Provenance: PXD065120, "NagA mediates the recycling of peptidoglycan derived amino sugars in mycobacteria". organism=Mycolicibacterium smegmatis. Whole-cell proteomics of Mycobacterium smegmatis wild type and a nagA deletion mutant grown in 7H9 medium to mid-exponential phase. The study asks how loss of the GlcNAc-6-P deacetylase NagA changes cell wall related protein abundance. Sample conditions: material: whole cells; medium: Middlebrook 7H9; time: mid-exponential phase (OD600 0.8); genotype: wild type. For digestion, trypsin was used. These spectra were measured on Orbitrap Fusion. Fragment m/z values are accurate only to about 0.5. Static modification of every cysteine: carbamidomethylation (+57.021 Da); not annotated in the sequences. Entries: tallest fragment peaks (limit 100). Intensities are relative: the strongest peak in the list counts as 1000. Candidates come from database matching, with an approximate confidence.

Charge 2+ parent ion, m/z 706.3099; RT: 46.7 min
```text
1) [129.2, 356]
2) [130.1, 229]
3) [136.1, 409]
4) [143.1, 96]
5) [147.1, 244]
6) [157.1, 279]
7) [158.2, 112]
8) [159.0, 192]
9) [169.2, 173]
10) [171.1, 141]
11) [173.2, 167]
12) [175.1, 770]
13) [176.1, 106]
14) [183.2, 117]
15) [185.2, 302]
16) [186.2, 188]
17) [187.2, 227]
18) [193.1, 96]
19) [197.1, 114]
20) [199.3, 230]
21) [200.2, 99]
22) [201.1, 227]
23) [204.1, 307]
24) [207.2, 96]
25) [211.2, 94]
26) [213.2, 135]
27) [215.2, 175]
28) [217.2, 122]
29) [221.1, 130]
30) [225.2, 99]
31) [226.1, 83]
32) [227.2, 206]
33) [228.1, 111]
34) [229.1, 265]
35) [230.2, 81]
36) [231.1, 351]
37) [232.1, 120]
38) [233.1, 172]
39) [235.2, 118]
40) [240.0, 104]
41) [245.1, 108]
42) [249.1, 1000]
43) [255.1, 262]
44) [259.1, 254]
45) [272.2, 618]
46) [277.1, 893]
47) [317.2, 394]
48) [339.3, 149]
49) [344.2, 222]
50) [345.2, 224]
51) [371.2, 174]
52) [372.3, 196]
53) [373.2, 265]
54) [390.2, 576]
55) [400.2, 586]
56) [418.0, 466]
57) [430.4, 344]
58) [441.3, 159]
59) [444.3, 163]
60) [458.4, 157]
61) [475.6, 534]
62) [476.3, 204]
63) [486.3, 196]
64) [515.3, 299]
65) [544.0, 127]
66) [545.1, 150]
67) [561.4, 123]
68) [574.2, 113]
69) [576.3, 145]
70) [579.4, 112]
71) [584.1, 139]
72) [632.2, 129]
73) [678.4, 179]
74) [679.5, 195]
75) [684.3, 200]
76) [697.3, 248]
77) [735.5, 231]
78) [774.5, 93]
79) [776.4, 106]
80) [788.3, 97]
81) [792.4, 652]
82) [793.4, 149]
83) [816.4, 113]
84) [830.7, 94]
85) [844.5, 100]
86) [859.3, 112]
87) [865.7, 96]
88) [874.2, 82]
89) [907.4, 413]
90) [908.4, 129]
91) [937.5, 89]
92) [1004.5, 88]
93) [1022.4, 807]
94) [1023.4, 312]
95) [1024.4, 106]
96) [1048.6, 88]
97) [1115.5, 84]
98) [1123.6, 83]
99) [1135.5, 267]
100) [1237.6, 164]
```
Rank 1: EFIDDGGYDQPR
Certainty: 99%
Mods: none; Molecular formula: C61H86N16O23; Calculated mass: 1410.6052 Da; Mass error: +0.1 ppm; Explained intensity: 41%; Cleavages seen: 9 of 11; Protein's organism: Mycolicibacterium smegmatis; Precursor neutral mass: 1410.605 Da; Stretches of unproven order: E1-F2
Peak labels: Y immonium at 136.1 | y1-H2O at 157.1 | y1 at 175.1 | a2 at 249.1 | y2-NH3 at 255.1 | b2-H2O at 259.1 | y2 at 272.2 | b2 at 277.1 | b3-H2O at 372.3 | b3 at 390.2 | y3 at 400.2 | y4 at 515.3 | y5 at 678.4 | precursor-H2O^2+ at 697.3 | y7 at 792.4 | y7 isotope at 793.4 | y8 at 907.4 | y8 isotope at 908.4 | y9 at 1022.4 | y9 isotope at 1023.4 | y10 at 1135.5